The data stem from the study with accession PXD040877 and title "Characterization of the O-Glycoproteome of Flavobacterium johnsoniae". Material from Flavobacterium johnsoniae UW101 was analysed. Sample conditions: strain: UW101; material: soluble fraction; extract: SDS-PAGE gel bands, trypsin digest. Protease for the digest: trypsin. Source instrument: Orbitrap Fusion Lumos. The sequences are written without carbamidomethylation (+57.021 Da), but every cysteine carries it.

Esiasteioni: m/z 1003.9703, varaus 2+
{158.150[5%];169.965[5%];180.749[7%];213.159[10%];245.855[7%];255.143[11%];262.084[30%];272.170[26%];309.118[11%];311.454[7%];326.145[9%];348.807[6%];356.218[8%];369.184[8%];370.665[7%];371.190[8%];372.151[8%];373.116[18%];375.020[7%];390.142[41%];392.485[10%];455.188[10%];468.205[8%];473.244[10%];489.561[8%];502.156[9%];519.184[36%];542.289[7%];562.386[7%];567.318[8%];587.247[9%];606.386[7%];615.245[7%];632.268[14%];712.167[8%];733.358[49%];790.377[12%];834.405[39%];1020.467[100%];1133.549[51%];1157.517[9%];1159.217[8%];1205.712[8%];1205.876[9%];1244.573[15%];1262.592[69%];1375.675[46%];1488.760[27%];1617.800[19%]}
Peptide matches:
* M(ox)NQELIEIGETPYSNPR (confidence 99%)
Modifications: oxidation on M1; Formula: C85H135N23O31S; Explained intensity: 78%; Backbone bonds with an ion: 11 of 16; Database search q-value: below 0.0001; Species: Flavobacterium johnsoniae; Observed mass: 2005.926 Da
Fragment ions:
{158.150[5%] unassigned;169.965[5%] unassigned;180.749[7%] unassigned;213.159[10%] unassigned;245.855[7%] unassigned;255.143[11%] y2-NH3;262.084[30%] b2;272.170[26%] y2;309.118[11%] unassigned;311.454[7%] unassigned;326.145[9%] b3-CH4SO;348.807[6%] unassigned;356.218[8%] ELI internal;369.184[8%] y3-NH3;370.665[7%] unassigned;371.190[8%] QEL internal;372.151[8%] NQE internal;373.116[18%] b3-NH3;375.020[7%] unassigned;390.142[41%] b3;392.485[10%] unassigned;455.188[10%] b4-CH4SO;468.205[8%] unassigned;473.244[10%] y4;489.561[8%] unassigned;502.156[9%] b4-NH3;519.184[36%] b4;542.289[7%] unassigned;562.386[7%] unassigned;567.318[8%] unassigned;587.247[9%] unassigned;606.386[7%] unassigned;615.245[7%] b5-NH3;632.268[14%] b5;712.167[8%] unassigned;733.358[49%] y6;790.377[12%] unassigned;834.405[39%] y7;1020.467[100%] y9;1133.549[51%] y10;1157.517[9%] unassigned;1159.217[8%] unassigned;1205.712[8%] unassigned;1205.876[9%] unassigned;1244.573[15%] y11-H2O;1262.592[69%] y11;1375.675[46%] y12;1488.760[27%] y13;1617.800[19%] y14}